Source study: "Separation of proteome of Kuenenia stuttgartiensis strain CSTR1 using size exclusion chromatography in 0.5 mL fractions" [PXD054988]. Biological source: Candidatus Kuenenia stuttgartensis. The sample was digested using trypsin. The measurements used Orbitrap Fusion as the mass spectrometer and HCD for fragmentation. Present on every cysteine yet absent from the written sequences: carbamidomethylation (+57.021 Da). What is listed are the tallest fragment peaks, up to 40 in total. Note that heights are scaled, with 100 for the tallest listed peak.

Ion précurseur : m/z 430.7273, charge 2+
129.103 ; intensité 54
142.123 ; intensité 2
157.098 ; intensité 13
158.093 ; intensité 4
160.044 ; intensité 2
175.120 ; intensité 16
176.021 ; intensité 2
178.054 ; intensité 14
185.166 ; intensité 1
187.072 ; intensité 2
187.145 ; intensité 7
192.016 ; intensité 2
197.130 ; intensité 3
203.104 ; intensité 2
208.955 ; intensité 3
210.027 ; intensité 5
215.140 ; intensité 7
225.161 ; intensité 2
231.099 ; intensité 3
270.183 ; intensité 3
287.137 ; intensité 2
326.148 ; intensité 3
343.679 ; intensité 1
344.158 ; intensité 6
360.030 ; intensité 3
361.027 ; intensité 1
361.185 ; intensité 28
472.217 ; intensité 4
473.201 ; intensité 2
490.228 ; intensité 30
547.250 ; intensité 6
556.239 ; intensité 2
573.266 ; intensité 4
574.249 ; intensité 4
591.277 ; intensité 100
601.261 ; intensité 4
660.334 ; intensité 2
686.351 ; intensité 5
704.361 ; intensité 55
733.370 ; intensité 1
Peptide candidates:
  GVITEGER (firm)
Molecular formula: C35H61N11O14 | Theoretical neutral mass: 859.4399 Da | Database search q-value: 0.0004 | Protein: DNA-directed RNA polymerase subunit beta' (rpoC, Q1Q127) | Location: 668-675 | Stretches of unproven order: G1-V2, G6-E7
Peak identities:
mz,ion
175.120,y1
361.185,y3
490.228,y4
591.277,y5
704.361,y6
157.098,b2
270.183,b3
158.093,y1-NH3
287.137,y2-NH3
344.158,y3-NH3
472.217,y4-H2O
473.201,y4-NH3
573.266,y5-H2O
574.249,y5-NH3
686.351,y6-H2O
343.679,y6-H2O 2+
129.103,a2
187.072,internal EG
187.145,internal IT-CO
197.130,internal IT-H2O
203.104,internal TE-CO
215.140,internal IT
231.099,internal TE